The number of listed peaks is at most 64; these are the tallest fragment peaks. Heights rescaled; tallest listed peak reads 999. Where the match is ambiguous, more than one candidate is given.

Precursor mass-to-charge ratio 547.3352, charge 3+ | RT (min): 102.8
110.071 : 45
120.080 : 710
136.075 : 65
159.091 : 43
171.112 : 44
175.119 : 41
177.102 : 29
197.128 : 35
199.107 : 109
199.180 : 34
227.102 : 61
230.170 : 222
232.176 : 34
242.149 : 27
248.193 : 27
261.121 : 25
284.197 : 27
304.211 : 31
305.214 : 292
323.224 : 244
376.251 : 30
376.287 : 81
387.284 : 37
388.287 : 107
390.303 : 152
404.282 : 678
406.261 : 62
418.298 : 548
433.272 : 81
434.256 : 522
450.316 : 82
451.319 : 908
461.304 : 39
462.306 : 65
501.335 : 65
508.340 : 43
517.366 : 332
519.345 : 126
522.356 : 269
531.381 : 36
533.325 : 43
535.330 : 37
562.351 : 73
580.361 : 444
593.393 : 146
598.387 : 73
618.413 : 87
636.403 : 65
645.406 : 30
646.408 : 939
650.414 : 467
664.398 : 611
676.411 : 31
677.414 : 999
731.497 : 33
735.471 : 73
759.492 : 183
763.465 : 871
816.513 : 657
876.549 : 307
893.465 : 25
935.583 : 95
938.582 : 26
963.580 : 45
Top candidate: [TMTpro]-LVEIGFPEK[TMTpro]
Conf.: high
Modified residues: a TMTpro tag on the N-terminus and a TMTpro tag on K9; Elemental formula: C65[13C]14H128N12[15N]4O20; Share of listed intensity explained: 53%; Cleavages seen: 8 of 8; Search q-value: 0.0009; Organism: Mus musculus; Measured neutral mass: 1638.984 Da; Order not shown by the fragments: none
Marked peaks: {"120.08": "Imm-F", "171.11": "int(IG)", "199.11": "int(PE-CO)", "227.10": "int(PE)", "305.21": "cleaved tag", "390.30": "a1", "418.30": "b1", "451.32": "y1", "517.37": "b2", "562.35": "y2-H2O", "580.36": "y2", "618.41": "a3", "646.41": "b3", "677.41": "y3", "731.50": "a4", "759.49": "b4", "816.51": "b5", "935.58": "a6", "963.58": "b6"}

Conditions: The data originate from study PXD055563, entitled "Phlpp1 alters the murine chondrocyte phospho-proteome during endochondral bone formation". This sample is of Mus musculus origin. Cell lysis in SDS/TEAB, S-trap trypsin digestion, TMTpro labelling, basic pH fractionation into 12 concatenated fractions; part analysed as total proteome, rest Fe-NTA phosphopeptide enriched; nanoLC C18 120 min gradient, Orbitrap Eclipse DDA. Recorded for this sample: material: chondrocytes; extract: total protein (unenriched); fraction: 12. Proteolysis: trypsin.